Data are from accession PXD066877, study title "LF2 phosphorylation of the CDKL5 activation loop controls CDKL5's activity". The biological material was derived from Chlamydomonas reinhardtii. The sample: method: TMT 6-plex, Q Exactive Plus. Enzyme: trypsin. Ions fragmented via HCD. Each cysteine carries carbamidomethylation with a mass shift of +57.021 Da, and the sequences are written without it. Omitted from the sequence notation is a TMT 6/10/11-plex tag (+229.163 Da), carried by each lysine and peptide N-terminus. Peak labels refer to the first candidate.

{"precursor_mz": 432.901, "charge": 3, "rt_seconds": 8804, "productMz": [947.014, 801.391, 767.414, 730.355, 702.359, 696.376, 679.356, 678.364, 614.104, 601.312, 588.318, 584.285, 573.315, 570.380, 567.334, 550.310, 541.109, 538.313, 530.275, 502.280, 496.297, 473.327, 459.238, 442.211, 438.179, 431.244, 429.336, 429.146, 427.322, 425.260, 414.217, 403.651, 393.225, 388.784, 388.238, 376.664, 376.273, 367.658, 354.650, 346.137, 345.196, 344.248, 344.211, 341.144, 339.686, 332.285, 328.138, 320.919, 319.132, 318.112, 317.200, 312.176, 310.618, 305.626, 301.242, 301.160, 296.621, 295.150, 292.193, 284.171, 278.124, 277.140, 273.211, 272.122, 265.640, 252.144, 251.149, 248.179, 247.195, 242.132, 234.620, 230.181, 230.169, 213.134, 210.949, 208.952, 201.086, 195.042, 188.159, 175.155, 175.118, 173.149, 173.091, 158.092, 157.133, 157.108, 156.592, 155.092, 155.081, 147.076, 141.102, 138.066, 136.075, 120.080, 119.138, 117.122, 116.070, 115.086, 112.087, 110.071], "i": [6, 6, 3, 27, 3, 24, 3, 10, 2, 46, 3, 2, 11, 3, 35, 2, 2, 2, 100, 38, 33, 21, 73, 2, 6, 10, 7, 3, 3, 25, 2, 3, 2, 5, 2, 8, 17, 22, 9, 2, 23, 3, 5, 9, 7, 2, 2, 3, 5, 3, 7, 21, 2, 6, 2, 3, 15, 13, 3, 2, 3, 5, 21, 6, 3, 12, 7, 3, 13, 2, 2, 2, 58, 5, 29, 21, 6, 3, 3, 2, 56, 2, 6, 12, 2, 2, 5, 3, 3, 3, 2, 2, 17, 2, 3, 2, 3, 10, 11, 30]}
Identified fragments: {"175.12": "y1", "312.18": "y2", "156.59": "y2^2", "425.26": "y3", "213.13": "y3^2", "496.30": "y4", "567.33": "y5", "284.17": "y5^2", "696.38": "y6", "767.41": "y7", "345.20": "b1", "459.24": "b2", "530.28": "b3", "601.31": "b4", "730.36": "b5", "801.39": "b6", "157.11": "y1-H2O", "158.09": "y1-NH3", "295.15": "y2-NH3", "550.31": "y5-NH3", "678.36": "y6-H2O", "679.36": "y6-NH3", "339.69": "y6-H2O^2", "442.21": "b2-NH3", "584.29": "b4-NH3", "317.20": "a1", "431.24": "a2", "502.28": "a3", "573.32": "a4", "702.36": "a5", "173.09": "internal AE-CO", "201.09": "internal AE", "251.15": "internal LH", "272.12": "internal AAE", "393.23": "internal AALH", "110.07": "imm. H", "112.09": "imm. R-NH3", "230.17": "cleaved tag"}
Hits:
1. DNAAEAALHR, almost certain, 99%
PTMs: only the fixed ones; Formula: C51[13C]4H90N17[15N]O18; Calculated mass: 1295.6785 Da; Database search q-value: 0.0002; Protein match: Uncharacterized protein (CHLRE_04g217908v5, A0A2K3DTD6); Species: Chlamydomonas reinhardtii; Measured neutral mass: 1295.681 Da